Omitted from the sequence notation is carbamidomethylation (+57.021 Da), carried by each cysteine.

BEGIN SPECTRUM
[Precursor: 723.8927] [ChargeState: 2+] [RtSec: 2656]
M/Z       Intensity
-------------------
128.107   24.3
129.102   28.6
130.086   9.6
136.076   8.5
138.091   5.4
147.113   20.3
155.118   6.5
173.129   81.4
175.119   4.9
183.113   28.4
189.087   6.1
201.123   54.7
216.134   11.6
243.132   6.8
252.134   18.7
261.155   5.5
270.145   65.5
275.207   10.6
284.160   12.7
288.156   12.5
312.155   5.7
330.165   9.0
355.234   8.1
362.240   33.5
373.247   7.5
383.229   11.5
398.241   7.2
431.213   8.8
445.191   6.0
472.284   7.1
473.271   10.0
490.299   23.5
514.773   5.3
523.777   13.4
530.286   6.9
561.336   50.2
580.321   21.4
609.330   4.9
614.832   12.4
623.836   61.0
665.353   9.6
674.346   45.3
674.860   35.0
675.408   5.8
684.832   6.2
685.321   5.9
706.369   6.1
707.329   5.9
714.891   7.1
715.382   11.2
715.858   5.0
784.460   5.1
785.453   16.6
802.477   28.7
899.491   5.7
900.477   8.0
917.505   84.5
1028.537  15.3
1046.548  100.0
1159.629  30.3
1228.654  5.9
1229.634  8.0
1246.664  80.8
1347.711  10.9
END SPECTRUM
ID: VTSLEDQLAQSKK, very high, 99%
Theoretical neutral mass: 1445.7726 Da
From protein: OmpA family protein (PBR_0350, D8DY01)
Neutral mass: 1445.771 Da
Order taken from the database: Q7-L8
Identified fragments:
129.102  y1-H2O
130.086  y1-NH3
147.113  y1
173.129  a2
183.113  b2-H2O
189.087  int(TS)
201.123  b2
216.134  int(SK)
243.132  int(LE)
270.145  b3-H2O
275.207  y2
288.156  b3
312.155  int(SLE-H2O)
330.165  int(SLE)
362.240  y3
383.229  b4-H2O
431.213  int(TSLE)
445.191  int(SLED)
472.284  y4-H2O
473.271  y4-NH3
490.299  y4
514.773  y9-H2O++
523.777  y9++
530.286  b5
561.336  y5
580.321  y10++
614.832  y11-H2O++
623.836  y11++
665.353  y12-H2O++
714.891  precursor-H2O++
715.382  precursor-NH3++
784.460  y7-H2O
785.453  y7-NH3
802.477  y7
899.491  y8-H2O
900.477  y8-NH3
917.505  y8
1028.537  y9-H2O
1046.548  y9
1159.629  y10
1228.654  y11-H2O
1229.634  y11-NH3
1246.664  y11
1347.711  y12

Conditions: Sample origin: Segatella baroniae B14. Conditions of this sample: strain: B14; material: cells; medium: M2-B. The peptides result from digestion with trypsin. Fragmentation: HCD; instrument: Q Exactive HF.